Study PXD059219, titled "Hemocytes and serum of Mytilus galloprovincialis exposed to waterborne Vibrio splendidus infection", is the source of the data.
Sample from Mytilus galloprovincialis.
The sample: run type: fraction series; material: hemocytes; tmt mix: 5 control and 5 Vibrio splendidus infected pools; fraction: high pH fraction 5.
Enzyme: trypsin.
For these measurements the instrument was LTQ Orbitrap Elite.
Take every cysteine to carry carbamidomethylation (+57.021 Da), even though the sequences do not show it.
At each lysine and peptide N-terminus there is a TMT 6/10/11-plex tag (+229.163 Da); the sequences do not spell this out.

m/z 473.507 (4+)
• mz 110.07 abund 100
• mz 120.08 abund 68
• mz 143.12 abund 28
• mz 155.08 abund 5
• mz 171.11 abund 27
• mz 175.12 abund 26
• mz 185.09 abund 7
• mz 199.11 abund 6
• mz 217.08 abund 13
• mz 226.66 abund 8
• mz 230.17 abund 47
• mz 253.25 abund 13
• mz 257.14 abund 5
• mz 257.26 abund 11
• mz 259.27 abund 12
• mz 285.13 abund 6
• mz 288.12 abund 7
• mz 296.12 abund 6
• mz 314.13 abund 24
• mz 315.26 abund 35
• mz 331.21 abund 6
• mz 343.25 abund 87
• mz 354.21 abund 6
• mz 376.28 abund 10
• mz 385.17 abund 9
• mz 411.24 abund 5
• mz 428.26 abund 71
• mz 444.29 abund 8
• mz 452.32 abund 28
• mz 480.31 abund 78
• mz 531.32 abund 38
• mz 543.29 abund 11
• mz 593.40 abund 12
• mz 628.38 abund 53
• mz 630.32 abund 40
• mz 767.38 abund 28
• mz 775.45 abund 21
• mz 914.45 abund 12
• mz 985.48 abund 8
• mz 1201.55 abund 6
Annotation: 110.07 is imm H, 120.08 is imm F, 155.08 is GP internal, 171.11 is PT-CO internal, 175.12 is y1, 199.11 is PT internal, 217.08 is TD internal, 230.17 is intact tag, 257.14 is FH-CO internal, 285.13 is FH internal, 288.12 is TDA internal, 296.12 is PTD-H2O internal, 314.13 is PTD internal, 315.26 is a1, 343.25 is b1, 354.21 is y3-NH3, 385.17 is PTDA internal, 411.24 is y4-NH3, 428.26 is y4, 452.32 is a2, 480.31 is b2, 543.29 is y5, 593.40 is b3, 630.32 is y6, 767.38 is y7, 914.45 is y8, 985.48 is y9, 1201.55 is y11
Ranking:
1) LHLPTDAFHSDGPVR, probability 99%
Mods: only the fixed ones
Chemical formula: C82[13C]4H132N23[15N]O24
Calculated monoisotopic mass: 1889.9951 Da
Backbone bonds with an ion: 11 of 14
Source protein: Uncharacterized protein (MGAL_10B069891, A0A8B6E7E0)
Taxon: Mytilus galloprovincialis